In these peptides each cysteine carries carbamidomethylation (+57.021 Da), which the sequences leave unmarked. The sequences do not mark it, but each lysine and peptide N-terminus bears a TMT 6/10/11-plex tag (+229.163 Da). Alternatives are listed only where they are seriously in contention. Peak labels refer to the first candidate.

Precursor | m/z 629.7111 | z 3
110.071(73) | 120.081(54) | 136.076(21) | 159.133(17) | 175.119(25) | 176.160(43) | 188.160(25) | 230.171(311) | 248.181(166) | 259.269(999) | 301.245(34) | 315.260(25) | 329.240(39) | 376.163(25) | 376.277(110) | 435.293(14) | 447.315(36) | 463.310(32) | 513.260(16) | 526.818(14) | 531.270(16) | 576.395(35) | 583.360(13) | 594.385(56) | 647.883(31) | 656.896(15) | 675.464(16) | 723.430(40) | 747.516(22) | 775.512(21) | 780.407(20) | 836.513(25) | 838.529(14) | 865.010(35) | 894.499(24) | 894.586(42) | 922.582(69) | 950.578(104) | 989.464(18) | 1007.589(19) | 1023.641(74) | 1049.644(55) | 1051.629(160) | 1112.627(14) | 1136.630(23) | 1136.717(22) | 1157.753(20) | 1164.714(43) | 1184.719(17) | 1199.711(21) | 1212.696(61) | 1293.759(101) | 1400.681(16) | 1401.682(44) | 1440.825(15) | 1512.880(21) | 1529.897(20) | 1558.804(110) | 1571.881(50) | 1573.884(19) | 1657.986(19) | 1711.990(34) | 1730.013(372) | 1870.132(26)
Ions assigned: 120.081 imm(F) | 230.171 cleaved tag | 376.277 y1+ | 447.315 y2+ | 594.385 y3+ | 723.430 y4+ | 747.516 a3+ | 775.512 b3+ | 836.513 y5+ | 894.586 a4+ | 922.582 b4+ | 1051.629 b5+ | 1112.627 y7+ | 1136.717 a6+ | 1164.714 b6+ | 1293.759 b7+ | 1440.825 b8+
Shortlist: {"SKTFELEFAK": "99%"}
Molecular formula: C80[13C]12H146N15[15N]3O23
Matched intensity: 28%
From protein: Uncharacterized protein YozO (yozO, O31847)
Position in protein: 88-97
Taxon: Bacillus subtilis
Observed mass: 1886.111 Da
Residues the ladder does not order: S1-T3

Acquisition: Material from Bacillus subtilis PY79 was analysed. The sample: strain: PY79; material: mature spores; extract: high pH reversed-phase peptide fraction; fraction: 6. Protein digestion was performed with trypsin. Instrument of acquisition: Orbitrap Fusion.